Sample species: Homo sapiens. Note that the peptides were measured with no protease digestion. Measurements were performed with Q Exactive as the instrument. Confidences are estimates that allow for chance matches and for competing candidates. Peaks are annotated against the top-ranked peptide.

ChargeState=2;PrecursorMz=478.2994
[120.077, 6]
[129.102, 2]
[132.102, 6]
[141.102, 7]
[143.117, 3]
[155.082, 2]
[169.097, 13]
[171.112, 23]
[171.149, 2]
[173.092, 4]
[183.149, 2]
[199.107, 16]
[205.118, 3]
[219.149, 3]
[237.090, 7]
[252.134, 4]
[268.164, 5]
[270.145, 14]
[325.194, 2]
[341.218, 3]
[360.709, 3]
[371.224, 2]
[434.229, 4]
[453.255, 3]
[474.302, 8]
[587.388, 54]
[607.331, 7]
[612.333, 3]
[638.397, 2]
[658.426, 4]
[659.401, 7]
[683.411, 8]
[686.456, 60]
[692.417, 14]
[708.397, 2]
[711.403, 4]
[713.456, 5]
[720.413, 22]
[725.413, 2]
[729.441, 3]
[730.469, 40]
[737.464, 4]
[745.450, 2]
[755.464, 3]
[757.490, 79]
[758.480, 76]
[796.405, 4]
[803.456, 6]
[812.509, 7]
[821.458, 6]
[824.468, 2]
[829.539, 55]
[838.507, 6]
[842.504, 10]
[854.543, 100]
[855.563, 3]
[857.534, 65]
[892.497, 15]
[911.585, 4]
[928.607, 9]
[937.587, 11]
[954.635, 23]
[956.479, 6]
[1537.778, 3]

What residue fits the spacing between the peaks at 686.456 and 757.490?
Observed difference: 71.034. Matching residue: alanine (A). Residue mass: 71.037.

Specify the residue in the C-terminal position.
Valine (V)

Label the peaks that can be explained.
y2 +SV (205.118), y4 +RI (474.302), y5 +I (587.388), y6 +V (686.456), y7 +A (757.490), y8 +P (854.543), b2 +TP (199.107), b3 +A (270.145), b6 +VIR (638.397), b8 +IS (838.507), b3-H2O (252.134), a2 (171.112), int(PA-CO) (141.102), int(PA) (169.097), int(PAV) (268.164)

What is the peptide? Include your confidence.
TPAVIRISV (99%)

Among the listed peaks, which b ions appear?
b2, b3, b6 and b8.

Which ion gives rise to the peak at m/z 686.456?
At m/z 686.456 the ion is y6, which denotes the last 6 residues (VIRISV), charge 1+.

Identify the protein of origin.
Host cell factor 1 (HCFC1, P51610), residues 1143 to 1151.

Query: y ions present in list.
y2, y4, y5, y6, y7 and y8.